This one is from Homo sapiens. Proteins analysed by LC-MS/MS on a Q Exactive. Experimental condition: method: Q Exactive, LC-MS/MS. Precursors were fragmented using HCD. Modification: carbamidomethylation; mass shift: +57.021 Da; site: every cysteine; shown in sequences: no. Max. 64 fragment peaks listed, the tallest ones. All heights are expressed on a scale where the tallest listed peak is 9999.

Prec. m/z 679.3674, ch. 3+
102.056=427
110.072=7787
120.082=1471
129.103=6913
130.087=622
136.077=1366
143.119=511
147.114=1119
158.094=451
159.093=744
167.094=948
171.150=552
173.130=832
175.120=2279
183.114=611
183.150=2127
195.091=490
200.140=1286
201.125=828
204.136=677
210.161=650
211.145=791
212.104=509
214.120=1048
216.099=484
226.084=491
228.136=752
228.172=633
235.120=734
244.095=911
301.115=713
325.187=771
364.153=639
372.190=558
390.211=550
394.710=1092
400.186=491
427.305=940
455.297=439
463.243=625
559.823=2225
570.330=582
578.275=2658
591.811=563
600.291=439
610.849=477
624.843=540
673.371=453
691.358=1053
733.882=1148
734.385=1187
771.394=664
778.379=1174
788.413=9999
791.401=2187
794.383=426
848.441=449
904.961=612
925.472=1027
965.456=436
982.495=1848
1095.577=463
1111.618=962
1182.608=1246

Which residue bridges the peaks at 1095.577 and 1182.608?
Observed difference: 87.031. Matching residue: serine (S). Residue mass: 87.032.

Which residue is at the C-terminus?
That is arginine (R).

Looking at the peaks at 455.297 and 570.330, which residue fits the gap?
The peaks are 115.033 apart, matching asparagine (N) with deamidation with residue mass 115.027.

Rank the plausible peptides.
  KVNIN(deam)GGAVSLGHPIGMSGAR, 99%

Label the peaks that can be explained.
175.120 y1 +R; 390.211 y4 +SGA; 578.275 y6 +GM; 691.358 y7 +I; 788.413 y8 +P; 394.710 y8^2; 925.472 y9 +H; 463.243 y9^2; 982.495 y10 +G; 1095.577 y11 +L; 1182.608 y12 +S; 591.811 y12^2; 733.882 y16^2; 791.401 y17^2 +N(deam); 904.961 y19^2 +NI; 228.172 b2 +KV; 455.297 b4 +NI; 570.330 b5 +N(deam); 1111.618 b12; 624.843 b13^2 +H; 673.371 b14^2 +P; 158.094 y1-NH3; 771.394 y8-NH3; 210.161 b2-H2O; 211.145 b2-NH3; 325.187 b3-NH3; 427.305 a4; 173.130 internal SL-CO; 183.114 internal SL-H2O; 200.140 internal NI-CO; 201.125 internal SL; 214.120 internal VN; 216.099 internal SGA; 228.136 internal NI; 235.120 internal HP; 301.115 internal N(deam)GGA; 400.186 internal NIN(deam)G; 110.072 immonium H; 734.385 y16^2 13C

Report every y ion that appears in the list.
y1, y4, y6, y7, y8, y9, y10, y11, y12, y16, y17 and y19.

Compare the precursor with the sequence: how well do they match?
The deviation from the calculated m/z of 679.3617 is +8.4 ppm.